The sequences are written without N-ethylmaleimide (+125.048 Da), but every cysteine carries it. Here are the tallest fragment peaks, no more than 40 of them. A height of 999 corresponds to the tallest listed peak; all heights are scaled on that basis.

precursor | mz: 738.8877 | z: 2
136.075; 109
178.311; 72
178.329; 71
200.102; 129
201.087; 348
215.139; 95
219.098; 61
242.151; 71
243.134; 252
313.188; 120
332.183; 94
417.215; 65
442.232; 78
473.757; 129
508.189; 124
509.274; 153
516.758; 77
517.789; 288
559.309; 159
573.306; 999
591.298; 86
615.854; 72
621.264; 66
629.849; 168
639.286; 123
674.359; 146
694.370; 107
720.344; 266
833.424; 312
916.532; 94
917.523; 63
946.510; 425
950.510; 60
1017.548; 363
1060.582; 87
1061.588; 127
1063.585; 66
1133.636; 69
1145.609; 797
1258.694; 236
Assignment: PDQLHEIIAQIEA
Reliability: 0.99
Runners-up: n/a
Elemental formula: C65H105N17O22; Error: -0.8 ppm; Intensity explained: 67%; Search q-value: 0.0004
What each peak is:
136.075; 109 [?]
178.311; 72 [?]
178.329; 71 [?]
200.102; 129 [?]
201.087; 348 [y2-H2O]
215.139; 95 [?]
219.098; 61 [y2]
242.151; 71 [int(QL)]
243.134; 252 [?]
313.188; 120 [int(IAQ)]
332.183; 94 [y3]
417.215; 65 [b7^2]
442.232; 78 [y4-H2O]
473.757; 129 [b8^2]
508.189; 124 [?]
509.274; 153 [b9^2]
516.758; 77 [?]
517.789; 288 [?]
559.309; 159 [?]
573.306; 999 [b10^2]
591.298; 86 [b5]
615.854; 72 [?]
621.264; 66 [?]
629.849; 168 [b11^2]
639.286; 123 [?]
674.359; 146 [?]
694.370; 107 [b12^2]
720.344; 266 [b6]
833.424; 312 [b7]
916.532; 94 [?]
917.523; 63 [?]
946.510; 425 [b8]
950.510; 60 [?]
1017.548; 363 [b9]
1060.582; 87 [?]
1061.588; 127 [?]
1063.585; 66 [?]
1133.636; 69 [?]
1145.609; 797 [b10]
1258.694; 236 [b11]

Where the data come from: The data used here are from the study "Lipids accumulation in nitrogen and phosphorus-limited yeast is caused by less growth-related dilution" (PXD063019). The study's record names Yarrowia lipolytica and Rhodotorula toruloides. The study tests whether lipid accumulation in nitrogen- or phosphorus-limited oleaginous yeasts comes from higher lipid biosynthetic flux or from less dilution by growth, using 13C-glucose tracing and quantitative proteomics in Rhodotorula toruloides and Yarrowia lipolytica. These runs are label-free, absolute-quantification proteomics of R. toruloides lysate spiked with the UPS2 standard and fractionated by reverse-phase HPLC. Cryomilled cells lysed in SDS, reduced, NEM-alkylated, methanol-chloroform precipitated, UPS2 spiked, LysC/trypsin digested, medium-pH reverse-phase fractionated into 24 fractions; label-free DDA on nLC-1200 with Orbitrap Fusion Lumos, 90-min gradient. Recorded for this sample: strain: IFO0880; material: cells; method: label-free data-dependent acquisition, Orbitrap Fusion Lumos. Proteins were digested with trypsin. The experiment used HCD for fragmentation.